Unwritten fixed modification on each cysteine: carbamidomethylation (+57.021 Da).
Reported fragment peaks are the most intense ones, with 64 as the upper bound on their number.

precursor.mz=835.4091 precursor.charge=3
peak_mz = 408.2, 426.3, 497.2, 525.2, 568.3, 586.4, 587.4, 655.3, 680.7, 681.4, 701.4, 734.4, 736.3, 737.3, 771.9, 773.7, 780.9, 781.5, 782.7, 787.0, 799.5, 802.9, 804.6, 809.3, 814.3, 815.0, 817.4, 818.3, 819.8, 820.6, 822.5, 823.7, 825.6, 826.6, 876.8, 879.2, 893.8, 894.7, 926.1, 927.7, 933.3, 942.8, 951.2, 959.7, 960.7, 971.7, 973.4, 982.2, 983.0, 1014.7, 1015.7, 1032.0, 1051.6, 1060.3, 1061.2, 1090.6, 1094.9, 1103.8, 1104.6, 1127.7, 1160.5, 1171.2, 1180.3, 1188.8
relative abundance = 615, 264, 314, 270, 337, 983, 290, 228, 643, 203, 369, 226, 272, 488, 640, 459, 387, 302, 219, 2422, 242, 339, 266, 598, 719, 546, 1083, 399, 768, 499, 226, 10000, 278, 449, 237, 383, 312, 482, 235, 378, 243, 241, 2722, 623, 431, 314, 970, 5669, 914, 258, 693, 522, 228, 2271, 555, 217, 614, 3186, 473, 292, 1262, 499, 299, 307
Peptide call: QGLSGVPILSEEELSLLDEFYK + a calcium ion in place of two protons (+37.947 Da) (site open)
Confidence: good
Neutral mass: 2503.205 Da
Labelled peaks: 586.4: y4, 701.4: y5 +D, 814.3: y6 +L, 1127.7: y9 +LSL, 982.2: y16^2+, 1060.3: y18^2+ +GV, 1103.8: y19^2+ +S, 1160.5: y20^2+ +L, 568.3: y4-18, 951.2: b18-18^2+, 973.4: y16-18^2+ or y16-17^2+, 587.4: y4 13C

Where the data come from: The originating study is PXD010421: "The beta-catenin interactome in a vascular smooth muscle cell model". The sample derives from Rattus norvegicus. Sample conditions: strain: A10 (ATCC CRL-1476); material: aortic vascular smooth muscle cells; medium: high glucose DMEM with 10% fetal bovine serum; treatment: rabbit serum control pull-down; extract: immunoprecipitate eluate. The protease here was trypsin. Fragmentation was carried out by CID, with LTQ Orbitrap Elite as the instrument. Fragment m/z values are accurate only to about 0.5.